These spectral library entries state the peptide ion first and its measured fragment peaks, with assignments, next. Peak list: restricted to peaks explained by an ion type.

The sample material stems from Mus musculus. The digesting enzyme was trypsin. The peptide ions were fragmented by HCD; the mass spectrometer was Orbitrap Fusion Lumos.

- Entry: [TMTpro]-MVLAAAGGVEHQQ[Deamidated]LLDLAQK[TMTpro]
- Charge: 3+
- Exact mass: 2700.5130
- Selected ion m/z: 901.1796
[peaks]
- 110.0713 84 [H immonium]
- 157.0971 14 [GV internal]
- 266.1250 16 [HQ internal]
- 305.2143 49 [cleaved tag]
- 395.1680 21 [EHQ internal]
- 436.2546 49 [b1]
- 451.3200 100 [y1]
- 535.3218 53 [b2]
- 579.3788 53 [y2]
- 648.4064 46 [b3]
- 650.4156 67 [y3]
- 670.8689 55 [b11 2+]
- 719.4424 47 [b4]
- 734.8982 56 [b12 2+]
- 749.9332 14 [y10 2+]
- 763.5023 54 [y4]
- 790.4852 52 [b5]
- 799.4209 100 [b13 2+]
- 855.9588 49 [b14 2+]
- 861.5159 39 [b6]
- 878.5283 63 [y5]
- 912.5012 17 [b15 2+]
- 918.5394 26 [b7]
- 970.0181 63 [b16 2+]
- 975.5612 45 [b8]
- 991.6120 44 [y6]
- 1046.6328 14 [a9]
- 1074.6290 20 [b9]
- 1104.6941 27 [y7]
- 1203.6715 74 [b10]
- 1233.7343 27 [y8]
- 1344.7787 13 [y9-NH3]
Probability: 0.99

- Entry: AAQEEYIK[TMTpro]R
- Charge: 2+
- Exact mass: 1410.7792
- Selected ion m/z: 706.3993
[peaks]
- 101.0708 29 [Q immonium]
- 143.0815 12 [b2]
- 175.1190 95 [y1]
- 305.2144 30 [cleaved tag]
- 387.1537 11 [QEE internal]
- 400.1816 21 [b4]
- 442.2884 37 [y4 2+]
- 506.8116 48 [y5 2+]
- 529.2259 32 [b5]
- 550.2142 27 [QEEY internal]
- 590.3940 24 [y2-NH3]
- 607.4189 14 [y2]
- 626.8489 14 [y7-NH3 2+]
- 635.3552 100 [y7 2+]
- 670.8773 21 [y8 2+]
- 692.2871 36 [b6]
- 697.8878 12 [p-NH3 2+]
- 703.4800 22 [y3-NH3]
- 805.3710 14 [b7]
- 866.5414 18 [y4-NH3]
- 883.5724 30 [y4]
- 1012.6116 19 [y5]
- 1124.6261 12 [y6-NH3]
- 1141.6514 28 [y6]
Probability: 0.99

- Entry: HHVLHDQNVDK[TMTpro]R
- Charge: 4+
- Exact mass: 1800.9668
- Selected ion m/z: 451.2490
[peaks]
- 110.0714 100 [H immonium]
- 138.0663 3 [b2 2+]
- 175.1191 9 [y1]
- 209.1399 18 [HV-CO internal]
- 223.1556 2 [LH-CO internal]
- 237.1349 11 [HV internal]
- 244.0932 3 [DQ internal]
- 251.1506 5 [LH internal]
- 253.0935 8 [HD internal]
- 275.1255 22 [b2]
- 304.2145 45 [y2 2+]
- 312.6723 3 [b5 2+]
- 350.2191 6 [HVL internal]
- 356.1833 18 [b3-H2O]
- 366.1773 3 [LHD internal]
- 370.1857 7 [b6 2+]
- 374.1940 12 [b3]
- 434.2156 3 [b7 2+]
- 439.2401 6 [y8 3+]
- 459.2833 3 [y5-H2O 2+]
- 468.2841 4 [y5 2+]
- 487.2783 11 [b4]
- 491.2365 4 [b8 2+]
- 523.8005 5 [y6-NH3 2+]
- 532.3135 9 [y6 2+]
- 589.8271 15 [y7 2+]
- 607.4225 3 [y2]
- 658.3563 8 [y8 2+]
- 714.8989 8 [y9 2+]
- 739.3641 2 [b6]
- 764.4321 2 [y10 2+]
Probability: 0.99